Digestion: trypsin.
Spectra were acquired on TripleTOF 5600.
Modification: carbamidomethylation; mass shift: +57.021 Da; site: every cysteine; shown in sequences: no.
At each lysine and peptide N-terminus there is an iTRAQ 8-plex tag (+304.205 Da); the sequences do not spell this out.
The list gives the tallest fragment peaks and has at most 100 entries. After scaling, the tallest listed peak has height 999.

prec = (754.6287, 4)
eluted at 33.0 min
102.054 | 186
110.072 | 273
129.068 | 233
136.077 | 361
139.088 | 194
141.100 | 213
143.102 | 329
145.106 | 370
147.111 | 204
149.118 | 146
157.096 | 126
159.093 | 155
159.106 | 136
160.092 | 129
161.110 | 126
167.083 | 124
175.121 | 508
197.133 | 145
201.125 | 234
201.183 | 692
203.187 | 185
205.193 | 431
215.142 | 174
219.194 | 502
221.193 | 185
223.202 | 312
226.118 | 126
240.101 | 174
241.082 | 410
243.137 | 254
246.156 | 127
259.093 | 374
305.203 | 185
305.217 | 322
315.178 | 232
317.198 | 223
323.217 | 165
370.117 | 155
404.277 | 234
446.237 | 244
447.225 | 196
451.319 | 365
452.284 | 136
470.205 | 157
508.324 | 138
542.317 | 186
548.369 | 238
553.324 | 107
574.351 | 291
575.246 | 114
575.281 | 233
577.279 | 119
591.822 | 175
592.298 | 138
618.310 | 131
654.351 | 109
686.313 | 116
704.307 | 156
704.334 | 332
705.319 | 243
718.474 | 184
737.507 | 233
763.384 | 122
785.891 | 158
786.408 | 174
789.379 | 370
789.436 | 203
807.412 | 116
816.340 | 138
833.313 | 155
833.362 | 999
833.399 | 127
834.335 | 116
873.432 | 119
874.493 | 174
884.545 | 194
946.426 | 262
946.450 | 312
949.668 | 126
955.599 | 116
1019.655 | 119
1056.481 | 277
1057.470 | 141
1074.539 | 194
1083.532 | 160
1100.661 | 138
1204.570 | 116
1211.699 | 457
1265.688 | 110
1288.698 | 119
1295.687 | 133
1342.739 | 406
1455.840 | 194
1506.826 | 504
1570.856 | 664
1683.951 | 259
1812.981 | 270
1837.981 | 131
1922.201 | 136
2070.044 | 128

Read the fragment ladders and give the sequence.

For precursor m/z 754.6287 and charge 4+: neutral mass 3014.486 Da.

y-ion ladder, read starting at the C-terminus, from H2O plus a proton (19.018):
y1 175.121: +156.103 = R
y2 246.156: +71.035 = A
y3 317.198: +71.042 = A
y4 446.237: +129.039 = E
y5 575.281: +129.044 = E
y6 704.334: +129.053 = E
y7 833.362: +129.028 = E
y8 946.450: +113.088 = L/I
Final y -> MH+: 2069.04 = a stretch of undetermined residues

b-ion series, N-terminus onward, starting at 1.007 (a proton):
b1 737.507: +736.500 = K(+304.21) with the terminal +304.21
b2 884.545: +147.038 = M(+15.99)
b3 955.599: +71.054 = A
b5 1211.699: +256.100 = maybe Q + Q
b6 1342.739: +131.040 = M
b7 1455.840: +113.101 = L/I
b8 1570.856: +115.016 = D
b9 1683.951: +113.095 = L/I
b10 1812.981: +129.030 = E

The complement of y 946.450 lies 257.07 from b 1812.981: possibly C(+57.02) + P

These steps get as far as KM(ox)A<256.100>MLDLE<257.07>LEEEEAAR, leaving the gaps open. L is written for L/I.

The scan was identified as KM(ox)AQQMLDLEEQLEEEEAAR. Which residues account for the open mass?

- QQ: calculated 256.117, observed 256.100
- EQ: calculated 257.101, observed 257.07
The peptide's calculated mass is 3014.515 Da.

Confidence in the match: near certain, 99%
Peak labels:
ion	m/z
y7	833.362
b8	1570.856
y1	175.121
b5	1211.699
b6	1342.739
y6	704.334
y8	946.450
y9-H2O	1056.481
b10	1812.981
b9	1683.951
y4	446.237
y5	575.281
b1	737.507
y3	317.198
b2	884.545
b7	1455.840
b4++	542.317
E immonium	102.054
y9-NH3	1057.470
y7-NH3	816.340
b12	2070.044
y2	246.156
y6-H2O	686.313
b3	955.599